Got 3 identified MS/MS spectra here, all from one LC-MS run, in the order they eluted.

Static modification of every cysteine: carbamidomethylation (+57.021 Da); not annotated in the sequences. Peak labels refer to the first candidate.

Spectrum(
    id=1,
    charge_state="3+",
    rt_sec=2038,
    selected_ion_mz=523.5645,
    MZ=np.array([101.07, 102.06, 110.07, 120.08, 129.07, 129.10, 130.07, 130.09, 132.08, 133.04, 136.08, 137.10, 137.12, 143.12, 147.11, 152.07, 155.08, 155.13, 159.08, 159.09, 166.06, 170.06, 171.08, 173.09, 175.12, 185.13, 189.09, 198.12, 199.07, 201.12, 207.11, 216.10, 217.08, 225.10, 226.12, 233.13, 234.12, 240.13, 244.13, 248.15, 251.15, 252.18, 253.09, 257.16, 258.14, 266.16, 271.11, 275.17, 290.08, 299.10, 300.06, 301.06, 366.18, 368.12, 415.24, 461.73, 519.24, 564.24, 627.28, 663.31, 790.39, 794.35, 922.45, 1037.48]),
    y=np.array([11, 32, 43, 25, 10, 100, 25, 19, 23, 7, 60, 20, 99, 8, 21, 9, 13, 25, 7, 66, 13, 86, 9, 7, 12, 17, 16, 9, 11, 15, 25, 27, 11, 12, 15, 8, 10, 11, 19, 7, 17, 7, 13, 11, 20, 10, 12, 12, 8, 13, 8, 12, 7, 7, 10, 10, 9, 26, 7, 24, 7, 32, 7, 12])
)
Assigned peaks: y1 +K = 147.11, y2 +Q = 275.17, y4 +CE = 564.24, y5 +V = 663.31, y6 +M = 794.35, y7 +K = 922.45, y7++ = 461.73, y8 +N[+0.9840] = 1037.48, y8++ = 519.24, y10++ +SE = 627.28, y1-H2O = 129.10, y1-NH3 = 130.09, y2-H2O = 257.16, y2-NH3 = 258.14, imm Q = 101.07, imm E = 102.06, imm C(cam) = 133.04, imm W = 159.09
Likeliest peptide: WESEN[+0.9840]KMVCEQK
Assignment confidence: secure, 99%
Mods: deamidation on N5; Calculated monoisotopic mass: 1567.6647 Da; Error: +4.5 ppm; Matched intensity: 34%; From protein: Cellular retinoic acid-binding protein 2 (CRABP2, P29373); Taxon: Homo sapiens

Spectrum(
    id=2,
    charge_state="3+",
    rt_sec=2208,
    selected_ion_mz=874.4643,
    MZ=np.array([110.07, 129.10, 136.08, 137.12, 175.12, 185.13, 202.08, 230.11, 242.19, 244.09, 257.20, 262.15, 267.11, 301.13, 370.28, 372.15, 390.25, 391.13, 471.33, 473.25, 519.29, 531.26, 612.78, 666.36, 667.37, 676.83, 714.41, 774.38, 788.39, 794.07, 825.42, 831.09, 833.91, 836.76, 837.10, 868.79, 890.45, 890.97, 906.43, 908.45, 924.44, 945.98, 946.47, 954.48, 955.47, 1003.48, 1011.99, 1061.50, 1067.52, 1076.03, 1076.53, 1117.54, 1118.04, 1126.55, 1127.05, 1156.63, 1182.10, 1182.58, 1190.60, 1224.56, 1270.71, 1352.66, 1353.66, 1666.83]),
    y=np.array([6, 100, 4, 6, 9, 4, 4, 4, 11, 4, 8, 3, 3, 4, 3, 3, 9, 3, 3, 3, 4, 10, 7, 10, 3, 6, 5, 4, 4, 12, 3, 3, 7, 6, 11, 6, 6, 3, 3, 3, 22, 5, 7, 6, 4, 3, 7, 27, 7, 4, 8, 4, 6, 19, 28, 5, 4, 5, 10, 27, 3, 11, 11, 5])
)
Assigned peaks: y1 +R = 175.12, y2 +S = 262.15, y3 +K = 390.25, y4 +E = 519.29, y5 +F = 666.36, y7 +EE = 924.44, y8 +H = 1061.50, y8++ = 531.26, y9 +Y = 1224.56, y9++ = 612.78, y10 +K = 1352.66, y10++ = 676.83, y13 +SNI = 1666.83, y13++ = 833.91, y14++ +I = 890.45, y15++ +Q = 954.48, y16++ +D = 1011.99, y17++ +Q = 1076.03, y18++ +T = 1126.55, y19++ +K = 1190.60, y19+++ = 794.07, y20+++ +K = 836.76, b2 +IK = 242.19, b3 +K = 370.28, b4 +T = 471.33, b6 +QD = 714.41, b10 = 1156.63, y7-H2O = 906.43, y15-NH3++ = 945.98, y16-NH3++ = 1003.48, y17-NH3++ = 1067.52, y18-H2O++ = 1117.54, y18-NH3++ = 1118.04, parent-NH3+++ = 868.79, int(SN) = 202.08, int(TQ) = 230.11, int(QD) = 244.09, int(KK) = 257.20, int(HE) = 267.11, int(YH) = 301.13, int(QDQ) = 372.15, imm H = 110.07, imm Y = 136.08, y20+++ isotope = 837.10, y15-NH3++ isotope = 946.47, y17++ isotope = 1076.53, y18++ isotope = 1127.05, y10 isotope = 1353.66
Likeliest peptide: IKKTQDQISNIKYHEEFEKSR
Assignment confidence: secure, 99%
Mods: none; Calculated monoisotopic mass: 2620.3609 Da; Error: +3.9 ppm; Matched intensity: 72%; From protein: LIM and SH3 domain protein 1 (LASP1, Q14847); Taxon: Homo sapiens

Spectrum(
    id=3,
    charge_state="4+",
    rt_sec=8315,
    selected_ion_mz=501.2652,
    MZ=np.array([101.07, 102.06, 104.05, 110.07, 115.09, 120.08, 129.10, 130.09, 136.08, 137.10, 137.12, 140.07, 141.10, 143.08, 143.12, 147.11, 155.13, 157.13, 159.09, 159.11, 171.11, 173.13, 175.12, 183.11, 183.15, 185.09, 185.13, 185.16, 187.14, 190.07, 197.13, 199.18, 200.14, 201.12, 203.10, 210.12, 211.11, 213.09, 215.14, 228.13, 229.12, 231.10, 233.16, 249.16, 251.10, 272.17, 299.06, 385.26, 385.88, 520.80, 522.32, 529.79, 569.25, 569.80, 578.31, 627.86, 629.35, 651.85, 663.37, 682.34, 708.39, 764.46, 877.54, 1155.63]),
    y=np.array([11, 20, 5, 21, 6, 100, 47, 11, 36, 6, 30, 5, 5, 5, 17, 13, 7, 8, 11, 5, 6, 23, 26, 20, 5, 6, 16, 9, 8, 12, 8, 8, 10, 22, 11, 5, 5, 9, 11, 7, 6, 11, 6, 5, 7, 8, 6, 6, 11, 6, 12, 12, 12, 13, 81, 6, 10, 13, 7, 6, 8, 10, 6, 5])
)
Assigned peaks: y1 +R = 175.12, y5 = 629.35, y8++ +CLR = 529.79, y9 +P = 1155.63, y9++ = 578.31, y9+++ = 385.88, y10++ +F = 651.85, y11++ +L = 708.39, b2 +QV = 228.13, y9-NH3++ = 569.80, b2-H2O = 210.12, b2-NH3 = 211.11, b5-H2O = 569.25, b6-H2O = 682.34, a1 = 101.07, a2 = 200.14, int(GL-CO) = 143.12, int(GL) = 171.11, int(VE-CO) = 201.12, int(ET-CO) = 203.10, int(ET-H2O) = 213.09, int(VE) = 229.12, int(ET) = 231.10, imm E = 102.06, imm H = 110.07, imm F = 120.08
Likeliest peptide: QVETELFPCLRHFGLR
Assignment confidence: probable, 90%
Mods: only the fixed ones; Calculated monoisotopic mass: 2001.0255 Da; Error: +3.1 ppm; Matched intensity: 53%

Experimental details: The sample originates from Homo sapiens. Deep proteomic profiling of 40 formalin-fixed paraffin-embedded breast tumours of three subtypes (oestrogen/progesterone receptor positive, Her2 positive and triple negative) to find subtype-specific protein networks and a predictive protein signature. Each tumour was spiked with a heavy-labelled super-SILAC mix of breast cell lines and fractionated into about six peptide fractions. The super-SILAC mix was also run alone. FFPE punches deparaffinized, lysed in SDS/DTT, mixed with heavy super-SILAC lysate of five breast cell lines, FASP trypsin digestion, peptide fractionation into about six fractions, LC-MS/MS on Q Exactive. Proteolysis was carried out with trypsin. MS2 fragmentation method: HCD.